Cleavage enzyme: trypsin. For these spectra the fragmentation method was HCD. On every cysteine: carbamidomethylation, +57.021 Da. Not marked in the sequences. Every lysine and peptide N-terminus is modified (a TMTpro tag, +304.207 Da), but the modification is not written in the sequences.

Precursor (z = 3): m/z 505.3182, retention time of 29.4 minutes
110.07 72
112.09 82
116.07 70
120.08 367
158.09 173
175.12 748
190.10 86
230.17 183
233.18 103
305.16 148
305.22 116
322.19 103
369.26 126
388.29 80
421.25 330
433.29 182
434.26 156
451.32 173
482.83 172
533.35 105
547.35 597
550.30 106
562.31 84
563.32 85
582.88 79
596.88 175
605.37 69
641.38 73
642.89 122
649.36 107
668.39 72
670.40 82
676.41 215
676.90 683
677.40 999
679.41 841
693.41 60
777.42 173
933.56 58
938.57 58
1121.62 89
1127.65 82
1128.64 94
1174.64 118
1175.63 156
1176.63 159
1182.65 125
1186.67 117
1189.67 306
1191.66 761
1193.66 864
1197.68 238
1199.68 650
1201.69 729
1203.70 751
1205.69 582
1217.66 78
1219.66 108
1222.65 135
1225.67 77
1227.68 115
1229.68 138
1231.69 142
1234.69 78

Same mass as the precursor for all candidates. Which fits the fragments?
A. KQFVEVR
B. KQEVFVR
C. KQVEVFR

C.

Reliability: 0.99
Annotated peaks: 112.09 (immonium R-17) | 120.08 (immonium F) | 158.09 (y1-17) | 175.12 (y1) | 305.16 (y2-17) | 305.22 (cleaved tag) | 322.19 (y2) | 369.26 (b1(2+)) | 421.25 (y3) | 433.29 (b2(2+)) | 482.83 (b3(2+)) | 547.35 (b4(2+)) | 550.30 (y4) | 596.88 (b5(2+)) | 649.36 (y5) | 777.42 (y6)